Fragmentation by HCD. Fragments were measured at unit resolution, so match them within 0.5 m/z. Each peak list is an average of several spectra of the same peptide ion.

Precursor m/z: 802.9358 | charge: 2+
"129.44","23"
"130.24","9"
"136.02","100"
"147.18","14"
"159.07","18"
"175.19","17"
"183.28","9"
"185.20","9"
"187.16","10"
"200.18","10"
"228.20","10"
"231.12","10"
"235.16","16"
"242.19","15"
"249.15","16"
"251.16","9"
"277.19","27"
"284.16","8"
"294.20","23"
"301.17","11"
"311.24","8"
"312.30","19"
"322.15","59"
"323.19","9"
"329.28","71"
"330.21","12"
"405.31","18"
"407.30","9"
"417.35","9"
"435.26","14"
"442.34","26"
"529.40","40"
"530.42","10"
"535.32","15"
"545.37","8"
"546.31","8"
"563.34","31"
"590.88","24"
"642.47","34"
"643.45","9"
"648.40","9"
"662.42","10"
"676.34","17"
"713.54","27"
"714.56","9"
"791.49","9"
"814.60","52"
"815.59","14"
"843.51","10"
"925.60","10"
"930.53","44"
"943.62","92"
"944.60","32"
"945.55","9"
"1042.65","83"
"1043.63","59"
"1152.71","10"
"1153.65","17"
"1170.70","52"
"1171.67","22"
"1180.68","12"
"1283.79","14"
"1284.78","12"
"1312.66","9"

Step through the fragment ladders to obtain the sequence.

Precursor m/z = 802.9358, charge = 2+, neutral mass = 1603.857 Da.

Stepping through the y ions from the C-terminus, beginning from water plus a proton (19.018):
y1 175.19: +156.17 = R
y3 329.28: +154.09 = a gap that could be G + P
y4 442.34: +113.06 = L/I
y5 529.40: +87.06 = S
y6 642.47: +113.07 = L/I
y7 713.54: +71.07 = A
y8 814.60: +101.06 = T
y9 943.62: +129.02 = E
y10 1042.65: +99.03 = V
y11 1170.70: +128.05 = K/Q
y12 1283.79: +113.09 = L/I
Gap from the last y ion to MH+: 321.07 = unidentified residues

Take a proton (1.007) as the start and read the b series from the N-terminus:
b2 159.07: +158.06 = a gap that could be A + S, or G + T
b3 322.15: +163.08 = Y
b4 435.26: +113.11 = L/I
b5 563.34: +128.08 = K/Q
b6 662.42: +99.08 = V
b7 791.49: +129.07 = E

Result: <158.06>YL(K/Q)VETALSL<154.09>R, incomplete where a mass is shown. L stands for leucine or isoleucine, which have the same mass.

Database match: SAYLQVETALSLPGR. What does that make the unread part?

The gap of 158.06 is SA, calculated 158.069.
The gap of 154.09 is PG, calculated 154.074.
Whole peptide: calculated 1603.857 Da, measured 1603.857.

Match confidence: 0.99
Peaks accounted for: imm. Y 136.02, y9 943.62, y10 1042.65, y3 329.28, y10 M+1 1043.63, b3 322.15, y11 1170.70, y8 814.60, y5 529.40, y6 642.47, y9 M+1 944.60, b5 563.34, y7 713.54, y4 442.34, a3 294.20, y11 M+1 1171.67, y3-NH3 312.30, b2 159.07, y11-NH3 1153.65, y1 175.19, a5 535.32, b4 435.26, y12 1283.79, y8 M+1 815.59, y12 M+1 1284.78, y9-H2O 925.60, y11-H2O 1152.71, y5 M+1 530.42, b6 662.42, y6 M+1 643.45, y7 M+1 714.56, b7 791.49, b4-H2O 417.35, a4 407.30, b5-H2O 545.37, y3-H2O 311.24